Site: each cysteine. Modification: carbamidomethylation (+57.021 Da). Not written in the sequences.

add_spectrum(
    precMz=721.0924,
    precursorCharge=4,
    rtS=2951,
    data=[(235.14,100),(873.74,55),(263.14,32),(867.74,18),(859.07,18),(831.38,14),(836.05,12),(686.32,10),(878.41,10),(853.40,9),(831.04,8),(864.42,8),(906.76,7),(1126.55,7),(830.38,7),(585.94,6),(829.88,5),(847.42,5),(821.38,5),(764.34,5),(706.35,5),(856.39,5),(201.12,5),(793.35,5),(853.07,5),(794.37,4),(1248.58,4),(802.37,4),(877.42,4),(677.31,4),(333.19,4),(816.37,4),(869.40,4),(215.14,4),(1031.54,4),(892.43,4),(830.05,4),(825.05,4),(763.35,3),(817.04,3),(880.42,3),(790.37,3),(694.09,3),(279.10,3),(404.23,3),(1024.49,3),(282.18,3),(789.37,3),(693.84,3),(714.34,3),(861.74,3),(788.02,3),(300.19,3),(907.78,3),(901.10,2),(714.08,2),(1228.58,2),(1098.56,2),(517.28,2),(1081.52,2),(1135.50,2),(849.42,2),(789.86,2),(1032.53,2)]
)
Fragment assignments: no ion series assigned
Match: no peptide assigned
Measured neutral mass: 2880.340 Da

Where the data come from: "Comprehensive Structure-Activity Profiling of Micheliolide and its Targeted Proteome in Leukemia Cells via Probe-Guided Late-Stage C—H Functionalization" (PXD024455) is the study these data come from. Species of origin: Homo sapiens. The sample: strain: M9-ENL1; material: cell lysate; extract: neutravidin pull-down with biotinylated micheliolide probe. Protease used: trypsin. Precursors were fragmented using HCD; instrument: Q Exactive Plus.